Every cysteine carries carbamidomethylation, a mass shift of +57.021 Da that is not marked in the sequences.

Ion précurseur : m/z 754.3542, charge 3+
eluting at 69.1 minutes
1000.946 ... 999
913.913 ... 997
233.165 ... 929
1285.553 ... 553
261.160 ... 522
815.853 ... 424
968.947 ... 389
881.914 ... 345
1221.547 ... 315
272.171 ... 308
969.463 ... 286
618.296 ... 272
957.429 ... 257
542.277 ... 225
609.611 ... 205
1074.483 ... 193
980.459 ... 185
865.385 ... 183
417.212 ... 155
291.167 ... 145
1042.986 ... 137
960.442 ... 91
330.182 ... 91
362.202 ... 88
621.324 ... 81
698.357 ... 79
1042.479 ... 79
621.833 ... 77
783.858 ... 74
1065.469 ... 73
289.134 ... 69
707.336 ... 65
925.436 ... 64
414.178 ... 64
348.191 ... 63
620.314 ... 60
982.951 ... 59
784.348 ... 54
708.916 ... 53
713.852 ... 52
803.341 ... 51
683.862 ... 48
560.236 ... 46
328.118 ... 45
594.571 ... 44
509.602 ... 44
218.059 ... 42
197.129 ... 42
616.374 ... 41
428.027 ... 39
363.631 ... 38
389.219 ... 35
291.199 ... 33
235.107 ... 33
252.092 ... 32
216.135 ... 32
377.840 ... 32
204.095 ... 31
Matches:
1. IFSSPVGCKPEQQM(+15.99)MYAGSK (55%)
2. IFSSPVGCKPEQQMM(+15.99)YAGSK (45%)
Localization is not certain.
Marked peaks (best match):
291.167 y3
362.202 y4
803.341 y7
1285.553 y11
815.853 y14^2+
865.385 y15^2+
913.913 y16^2+
957.429 y17^2+
1000.946 y18^2+
1074.483 y19^2+
261.160 b2
348.191 b3
216.135 y2-H2O
1221.547 y11-CH4SO
783.858 y14-CH4SO^2+
881.914 y16-CH4SO^2+
925.436 y17-CH4SO^2+
968.947 y18-CH4SO^2+
1042.479 y19-CH4SO^2+
1065.469 y19-H2O^2+
330.182 b3-H2O
417.212 b4-H2O
233.165 a2
197.129 int PV
218.059 int GC
235.107 int FS
289.134 int CK
414.178 int PVGC
542.277 int PVGCK
1042.986 y19-CH4SO^2+ M+1

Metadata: The sample is from Homo sapiens. Sample conditions: run type: fraction series; material: cell lysate tryptic digest; method: 2D SCX-RP UHPLC-MS/MS, long gradients; fraction: SCX 100 mM salt step. Frag. method: HCD.